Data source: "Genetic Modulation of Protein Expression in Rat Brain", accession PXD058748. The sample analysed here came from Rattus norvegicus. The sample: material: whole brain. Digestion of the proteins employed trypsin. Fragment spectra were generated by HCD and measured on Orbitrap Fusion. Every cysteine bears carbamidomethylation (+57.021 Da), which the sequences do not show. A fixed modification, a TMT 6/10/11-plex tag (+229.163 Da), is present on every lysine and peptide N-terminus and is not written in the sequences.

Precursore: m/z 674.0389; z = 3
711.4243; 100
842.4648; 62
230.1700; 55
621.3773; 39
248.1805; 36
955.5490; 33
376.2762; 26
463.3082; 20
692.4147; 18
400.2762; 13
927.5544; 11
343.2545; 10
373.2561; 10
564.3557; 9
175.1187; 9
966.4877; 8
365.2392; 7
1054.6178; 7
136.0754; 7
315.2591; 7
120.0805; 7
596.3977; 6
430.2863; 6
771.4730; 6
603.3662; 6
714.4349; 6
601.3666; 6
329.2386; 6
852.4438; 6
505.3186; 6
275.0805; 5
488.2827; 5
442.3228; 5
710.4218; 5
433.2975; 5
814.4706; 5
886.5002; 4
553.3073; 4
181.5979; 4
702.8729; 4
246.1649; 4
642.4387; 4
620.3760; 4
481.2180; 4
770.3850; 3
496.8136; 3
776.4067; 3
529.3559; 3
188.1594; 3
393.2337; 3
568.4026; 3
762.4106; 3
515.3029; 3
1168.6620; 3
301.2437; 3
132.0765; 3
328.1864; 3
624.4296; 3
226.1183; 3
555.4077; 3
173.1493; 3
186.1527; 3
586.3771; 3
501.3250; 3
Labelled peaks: y(1) at 376.2762, y(2) at 463.3082, y(3) at 564.3557, y(4) at 621.3773, y(5) at 692.4147, y(6) at 852.4438, y(7) at 966.4877, b(1) at 343.2545, b(2) at 400.2762, b(4) at 596.3977, b(5) at 711.4243, b(6) at 842.4648, b(7) at 955.5490, b(8) at 1054.6178, b(9) at 1168.6620, y(4)-H2O at 603.3662, a(1) at 315.2591, a(4) at 568.4026, a(6) at 814.4706, a(7) at 927.5544, NC internal at 275.0805, tag ion at 230.1700
ID: LGPVDMLVNCAGTSK, 99%
Modifications: only the fixed ones
Formula: C81[13C]8H152N20[15N]2O26S2
Mass error: +2.5 ppm
Intensity explained: 67%
Bond coverage: 13 of 14
Source protein: 3-dehydrosphinganine reductase (Kdsr, A0A8I6AMK1)
Protein positions: 112-126
Organism: Rattus norvegicus